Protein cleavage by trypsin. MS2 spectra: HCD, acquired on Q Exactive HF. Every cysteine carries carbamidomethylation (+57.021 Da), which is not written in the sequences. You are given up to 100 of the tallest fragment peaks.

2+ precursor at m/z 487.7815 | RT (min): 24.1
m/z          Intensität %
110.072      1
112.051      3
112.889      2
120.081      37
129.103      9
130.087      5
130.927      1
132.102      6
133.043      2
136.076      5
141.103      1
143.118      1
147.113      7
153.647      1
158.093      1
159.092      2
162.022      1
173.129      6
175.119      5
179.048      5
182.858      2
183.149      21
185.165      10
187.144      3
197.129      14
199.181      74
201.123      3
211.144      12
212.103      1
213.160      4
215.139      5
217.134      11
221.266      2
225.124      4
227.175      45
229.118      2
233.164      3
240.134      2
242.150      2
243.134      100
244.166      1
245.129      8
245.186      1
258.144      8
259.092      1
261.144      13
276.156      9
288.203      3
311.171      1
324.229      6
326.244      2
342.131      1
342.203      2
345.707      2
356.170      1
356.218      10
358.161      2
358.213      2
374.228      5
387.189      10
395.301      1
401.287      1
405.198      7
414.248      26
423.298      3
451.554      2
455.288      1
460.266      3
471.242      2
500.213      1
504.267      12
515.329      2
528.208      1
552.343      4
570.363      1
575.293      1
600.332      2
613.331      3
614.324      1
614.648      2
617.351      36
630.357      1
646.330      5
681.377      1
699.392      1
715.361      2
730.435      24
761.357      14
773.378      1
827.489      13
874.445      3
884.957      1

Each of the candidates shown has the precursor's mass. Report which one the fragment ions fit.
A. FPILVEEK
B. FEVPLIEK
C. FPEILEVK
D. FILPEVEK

A. The b and y ion matches total 11 for A, 4 for B, 6 for C and 6 for D.

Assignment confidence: 99%
Fragment ions: immonium F 120.081, y1-H2O+ 129.103, y1-NH3+ 130.087, y1+ 147.113, a2+ 217.134, b2+ 245.129, y2-H2O+ 258.144, y2+ 276.156, PIL internal 324.229, ILV internal 326.244, LVE internal 342.203, VEE internal 358.161, b3+ 358.213, y3-H2O+ 387.189, y3+ 405.198, y7++ 414.248, PILV internal 423.298, ILVE internal 455.288, LVEE internal 471.242, y4+ 504.267, PILVE internal 552.343, b5+ 570.363, y5+ 617.351, PILVEE internal 681.377, y6+ 730.435, y7+ 827.489